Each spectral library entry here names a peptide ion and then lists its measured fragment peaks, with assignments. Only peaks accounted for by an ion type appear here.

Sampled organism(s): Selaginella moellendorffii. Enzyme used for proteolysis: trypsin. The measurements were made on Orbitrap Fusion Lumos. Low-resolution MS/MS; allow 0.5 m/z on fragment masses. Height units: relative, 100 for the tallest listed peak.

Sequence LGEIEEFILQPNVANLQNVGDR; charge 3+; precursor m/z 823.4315
560.39   7% y5
649.14   100% y12++
688.53   15% y6
689.54   5% y6 M+1
704.28   13% y13-H2O++
713.13   27% y13++
741.89   10% b13++
769.70   24% y14++
777.73   4% b14++
800.64   5% b7-H2O
801.68   8% y7
891.30   18% b16++
899.86   7% y16++
915.67   15% y8
916.73   6% y8 M+1
931.70   24% b8
932.74   10% b8 M+1
986.71   16% y9
987.71   6% y9 M+1
1044.77   26% b9
1045.75   12% b9 M+1
1061.92   12% b19++
1085.85   4% y10
1155.86   4% b10-NH3
1172.82   51% b10
1173.79   29% b10 M+1
1296.95   12% y12
1297.90   4% y12 M+1
ID confidence: high